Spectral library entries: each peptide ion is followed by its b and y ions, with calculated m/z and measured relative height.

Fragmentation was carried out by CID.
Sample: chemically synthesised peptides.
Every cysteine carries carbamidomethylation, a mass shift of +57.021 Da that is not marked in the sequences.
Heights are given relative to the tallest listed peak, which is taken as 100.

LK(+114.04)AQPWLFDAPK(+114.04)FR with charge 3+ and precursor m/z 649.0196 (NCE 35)
> 322.19: 7.0 (y2)
> 326.69: 1.0 (b5 2+)
> 331.19: 35.0 (y4 2+)
> 356.23: 8.0 (b2)
> 366.71: 24.0 (y5 2+)
> 419.73: 19.0 (b6 2+)
> 424.22: 4.0 (y6 2+)
> 427.27: 5.0 (b3)
> 476.27: 39.0 (b7 2+)
> 497.76: 36.0 (y7 2+)
> 549.81: 22.0 (b8 2+)
> 554.30: 16.0 (y8 2+)
> 555.32: 26.0 (b4)
> 564.33: 8.0 (y3)
> 607.32: 22.0 (b9 2+)
> 642.84: 3.0 (b10 2+)
> 652.38: 1.0 (b5)
> 661.38: 100.0 (y4)
> 695.87: 25.0 (y10 2+)
> 732.42: 31.0 (y5)
> 759.90: 3.0 (y11 2+)
> 795.41: 19.0 (y12 2+)
> 812.44: 5.0 (b12 2+)
> 838.46: 26.0 (b6)
> 847.44: 46.0 (y6)
> 885.97: 7.0 (b13 2+)
> 916.48: 2.0 (y13 2+)
> 951.54: 26.0 (b7)
> 994.51: 46.0 (y7)
> 1098.61: 4.0 (b8)
> 1107.59: 12.0 (y8)
> 1213.64: 6.0 (b9)
> 1284.67: 6.0 (b10)

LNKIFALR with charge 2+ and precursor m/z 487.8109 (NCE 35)
> 175.12: 34.0 (y1)
> 228.13: 18.0 (b2)
> 253.66: 1.0 (y4 2+)
> 288.20: 8.0 (y2)
> 356.23: 18.0 (b3)
> 359.24: 16.0 (y3)
> 374.25: 37.0 (y6 2+)
> 400.76: 3.0 (b7 2+)
> 431.27: 25.0 (y7 2+)
> 469.31: 59.0 (b4)
> 506.31: 100.0 (y4)
> 616.38: 5.0 (b5)
> 619.39: 95.0 (y5)
> 687.42: 3.0 (b6)
> 747.49: 38.0 (y6)
> 800.50: 7.0 (b7)
> 861.53: 2.0 (y7)

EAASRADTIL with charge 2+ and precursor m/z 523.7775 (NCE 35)
> 201.09: 7.2 (b2)
> 245.19: 15.7 (y2)
> 272.12: 1.2 (b3)
> 346.23: 7.2 (y3)
> 359.16: 1.2 (b4)
> 401.69: 10.8 (b8 2+)
> 423.74: 6.0 (y8 2+)
> 458.23: 100.0 (b9 2+)
> 459.26: 31.3 (y9 2+)
> 461.26: 4.8 (y4)
> 515.26: 36.1 (b5)
> 532.30: 2.4 (y5)
> 586.29: 3.6 (b6)
> 688.40: 4.8 (y6)
> 701.32: 12.0 (b7)
> 775.43: 7.2 (y7)
> 802.37: 26.5 (b8)
> 846.47: 13.3 (y8)
> 915.45: 26.5 (b9)
> 917.51: 2.4 (y9)

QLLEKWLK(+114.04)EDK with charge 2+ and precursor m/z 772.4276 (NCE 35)
> 242.15: 7.0 (b2)
> 262.14: 20.0 (y2)
> 306.69: 1.0 (b5 2+)
> 355.23: 17.0 (b3)
> 373.71: 9.0 (y5 2+)
> 391.18: 23.0 (y3)
> 399.73: 2.0 (b6 2+)
> 456.27: 4.0 (b7 2+)
> 466.75: 12.0 (y6 2+)
> 484.28: 18.0 (b4)
> 530.79: 24.0 (y7 2+)
> 577.34: 6.0 (b8 2+)
> 595.31: 22.0 (y8 2+)
> 612.37: 12.0 (b5)
> 633.32: 70.0 (y4)
> 641.86: 13.0 (b9 2+)
> 651.86: 50.0 (y9 2+)
> 699.37: 46.0 (b10 2+)
> 708.40: 39.0 (y10 2+)
> 746.40: 85.0 (y5)
> 798.45: 4.0 (b6)
> 911.53: 13.0 (b7)
> 932.48: 100.0 (y6)
> 1060.58: 44.0 (y7)
> 1153.67: 13.0 (b8)
> 1189.62: 30.0 (y8)
> 1282.72: 9.0 (b9)
> 1302.71: 19.0 (y9)
> 1397.74: 12.0 (b10)
> 1415.79: 3.0 (y10)

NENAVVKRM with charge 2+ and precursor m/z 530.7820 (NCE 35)
> 244.09: 38.1 (b2)
> 267.17: 9.5 (y4 2+)
> 306.16: 38.1 (y2)
> 352.22: 9.5 (y6 2+)
> 358.14: 23.8 (b3)
> 378.21: 4.8 (b7 2+)
> 409.24: 71.4 (y7 2+)
> 429.17: 52.4 (b4)
> 434.25: 52.4 (y3)
> 456.26: 71.4 (b8 2+)
> 473.76: 100.0 (y8 2+)
> 627.31: 9.5 (b6)
> 632.39: 76.2 (y5)
> 703.43: 52.4 (y6)
> 817.47: 66.7 (y7)
> 911.51: 14.3 (b8)